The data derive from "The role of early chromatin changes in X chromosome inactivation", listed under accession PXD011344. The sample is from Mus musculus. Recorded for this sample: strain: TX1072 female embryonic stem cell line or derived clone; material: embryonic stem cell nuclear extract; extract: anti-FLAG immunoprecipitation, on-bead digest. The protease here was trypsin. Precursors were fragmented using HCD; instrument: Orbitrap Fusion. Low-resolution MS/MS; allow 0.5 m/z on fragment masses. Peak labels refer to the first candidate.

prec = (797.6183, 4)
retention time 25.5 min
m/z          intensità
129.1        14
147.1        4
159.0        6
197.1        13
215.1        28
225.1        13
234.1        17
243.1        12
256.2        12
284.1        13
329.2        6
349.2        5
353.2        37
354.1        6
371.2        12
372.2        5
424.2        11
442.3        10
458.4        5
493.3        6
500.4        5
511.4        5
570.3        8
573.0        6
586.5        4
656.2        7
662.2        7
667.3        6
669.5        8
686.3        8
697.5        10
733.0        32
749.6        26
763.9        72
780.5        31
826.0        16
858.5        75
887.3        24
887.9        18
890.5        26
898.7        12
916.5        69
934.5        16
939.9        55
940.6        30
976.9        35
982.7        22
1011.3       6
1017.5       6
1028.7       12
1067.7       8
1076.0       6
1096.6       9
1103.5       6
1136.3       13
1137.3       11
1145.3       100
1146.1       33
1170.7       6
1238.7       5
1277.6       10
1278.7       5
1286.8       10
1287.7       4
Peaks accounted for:
y19(2+)	1145.3
y21(3+) or b22(3+)	858.5
y19(3+)	763.9
y23(3+)	916.5
y24(3+)	939.9
b3-18	353.2
b20(3+)	780.5
a2	215.1
y22(3+)	887.3
y25(3+)	982.7
y2	234.1
y20(3+)	826.0
y1-18	129.1
b2-18	225.1
y19-18(2+)	1136.3
b3	371.2
b2	243.1
b4-18	424.2
y21(2+)	1286.8
b4	442.3
y21-18(2+)	1277.6
y18(2+)	1096.6
y17(2+)	1067.7
imm(W)	159.0
b5-18	511.4
y3	349.2
y1	147.1
Putative peptide: ELQASSPWPGHQYRDQQTQTSFHEDSK
Probability: 0.99
PTMs: none
Error: +1.6 ppm
Share of listed intensity explained: 61%
Backbone bonds with an ion: 13 of 26
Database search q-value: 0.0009
Observed mass: 3186.444 Da